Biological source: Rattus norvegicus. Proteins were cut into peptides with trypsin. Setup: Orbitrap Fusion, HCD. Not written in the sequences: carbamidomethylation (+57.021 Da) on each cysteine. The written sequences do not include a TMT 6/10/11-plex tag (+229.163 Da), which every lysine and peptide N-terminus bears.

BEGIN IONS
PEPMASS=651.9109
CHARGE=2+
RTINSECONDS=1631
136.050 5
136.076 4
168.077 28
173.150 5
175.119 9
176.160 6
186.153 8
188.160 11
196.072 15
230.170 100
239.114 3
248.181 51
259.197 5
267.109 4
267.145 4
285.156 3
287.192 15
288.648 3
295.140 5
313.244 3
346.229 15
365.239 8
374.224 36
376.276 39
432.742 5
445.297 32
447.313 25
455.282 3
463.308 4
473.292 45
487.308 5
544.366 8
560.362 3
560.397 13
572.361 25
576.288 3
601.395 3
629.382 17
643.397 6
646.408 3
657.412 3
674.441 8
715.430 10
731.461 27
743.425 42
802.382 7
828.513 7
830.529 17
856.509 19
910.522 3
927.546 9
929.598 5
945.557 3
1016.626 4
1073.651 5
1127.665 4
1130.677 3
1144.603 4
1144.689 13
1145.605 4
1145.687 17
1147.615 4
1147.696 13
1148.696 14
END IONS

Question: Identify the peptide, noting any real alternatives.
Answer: GSVVGNLAK (0.99)

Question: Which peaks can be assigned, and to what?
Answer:
376.28 y1
447.31 y2
560.40 y3
674.44 y4
731.46 y5
830.53 y6
929.60 y7
1016.63 y8
287.19 b1
374.22 b2
473.29 b3
572.36 b4
629.38 b5
743.43 b6
856.51 b7
927.55 b8
657.41 y4-NH3
455.28 b3-H2O
910.52 b8-NH3
259.20 a1
346.23 a2
445.30 a3
544.37 a4
715.43 a6
828.51 a7
643.40 parent-NH3(2+)
285.16 GNL internal
230.17 cleaved tag

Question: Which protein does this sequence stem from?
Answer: Protocadherin gamma subfamily B, 7 (Pcdhgc5, A0A8I6G1R8), residues 44 to 52 (not unique: other genes encoding it, 2).